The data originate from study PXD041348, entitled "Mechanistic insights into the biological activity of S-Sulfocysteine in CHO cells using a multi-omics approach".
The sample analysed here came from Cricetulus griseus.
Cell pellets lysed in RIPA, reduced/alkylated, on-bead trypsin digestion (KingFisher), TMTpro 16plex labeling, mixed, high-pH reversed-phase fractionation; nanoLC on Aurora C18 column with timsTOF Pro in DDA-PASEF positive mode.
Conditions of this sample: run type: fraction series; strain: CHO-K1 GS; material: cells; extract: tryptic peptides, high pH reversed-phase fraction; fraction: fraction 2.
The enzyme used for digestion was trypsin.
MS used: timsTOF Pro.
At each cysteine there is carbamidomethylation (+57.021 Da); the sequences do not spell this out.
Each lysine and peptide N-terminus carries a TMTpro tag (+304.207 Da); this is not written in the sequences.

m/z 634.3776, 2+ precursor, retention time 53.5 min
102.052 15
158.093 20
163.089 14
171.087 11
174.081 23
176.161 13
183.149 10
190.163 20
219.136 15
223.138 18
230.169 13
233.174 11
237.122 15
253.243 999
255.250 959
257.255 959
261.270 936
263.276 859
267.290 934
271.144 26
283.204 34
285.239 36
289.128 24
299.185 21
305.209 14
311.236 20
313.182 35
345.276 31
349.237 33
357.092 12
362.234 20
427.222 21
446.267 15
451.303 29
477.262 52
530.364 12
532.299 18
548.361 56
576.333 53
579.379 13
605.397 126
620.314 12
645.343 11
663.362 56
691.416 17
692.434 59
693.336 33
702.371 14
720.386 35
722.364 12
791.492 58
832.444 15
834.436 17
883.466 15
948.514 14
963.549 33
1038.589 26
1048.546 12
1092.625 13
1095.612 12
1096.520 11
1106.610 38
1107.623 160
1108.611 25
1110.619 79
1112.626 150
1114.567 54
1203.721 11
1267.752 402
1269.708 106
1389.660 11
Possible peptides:
- GDVSGPK [strong, 90%]
Modified residues: only the fixed ones; Molecular formula: C43[13C]14H96N10[15N]4O17; Theoretical neutral mass: 1266.7429 Da; Matched intensity: 11%; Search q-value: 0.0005; Neutral mass: 1266.741 Da; Residues the ladder does not order: P6-K7
Assignments: y3 = 605.397, y4 = 692.434, y5 = 791.492, b1 = 362.234, b2 = 477.262, b3 = 576.333, b4 = 663.362, b5 = 720.386, y2-H2O = 530.364, b4-H2O = 645.343, b5-H2O = 702.371, p = 1267.752